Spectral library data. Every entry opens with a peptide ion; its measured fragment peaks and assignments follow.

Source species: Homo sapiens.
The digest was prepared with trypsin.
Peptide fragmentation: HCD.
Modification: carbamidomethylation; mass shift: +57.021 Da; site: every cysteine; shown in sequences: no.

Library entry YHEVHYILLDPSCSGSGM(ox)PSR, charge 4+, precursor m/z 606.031
(642.324) 100 (b10²⁺)
(359.203) 47 (y3)
(528.270) 42 (b8²⁺)
(794.349) 41 (y8)
(707.312) 41 (y7)
(730.349) 40 (y8-CH4SO)
(471.727) 35 (b7²⁺)
(829.361) 26 (b6)
(563.260) 22 (y5)
(650.293) 21 (y6)
(415.184) 21 (b6²⁺)
(942.448) 21 (b7)
(457.729) 21
(666.300) 20 (b5)
(301.129) 20 (b2)
(499.261) 19 (y5-CH4SO)
(1055.530) 18 (b8)
(1283.631) 18 (b10)
(1284.654) 18
(199.180) 16 (int IL-CO)
(430.172) 15 (b3)
(586.284) 15
(175.119) 12 (y1)
(954.374) 12 (y9)
(1168.610) 12 (b9)
(236.102) 11
(342.204) 10 (int LLD)
(333.654) 10 (b5²⁺)
(890.377) 10 (y9-CH4SO)
(227.175) 10 (int IL)
(755.408) 9
(249.160) 9
(529.240) 9 (b4)
(282.109) 8 (int DPS-H2O)
(584.811) 8 (b9²⁺)
(712.342) 8
(625.303) 8
(781.372) 8
(201.124) 8 (int EV-CO)
(185.092) 8 (int PS)
(401.688) 7
(366.175) 7 (int HEV)
(514.773) 7
(506.239) 7 (y4)
(167.082) 5 (int PS-H2O)
(561.294) 5
(638.306) 4 (a5)
(564.850) 4
(598.304) 4
(357.187) 4
(845.362) 4
(691.352) 4 (b11²⁺ 13C)
(390.197) 4
(983.515) 4
(284.101) 4
(846.347) 4
(734.366) 4 (b12²⁺)
(690.849) 4 (b11²⁺)
(300.119) 3 (int DPS)
(570.816) 3
(725.369) 3
(818.375) 3
(229.118) 3 (int EV)
(202.118) 3
Posterior probability: 0.99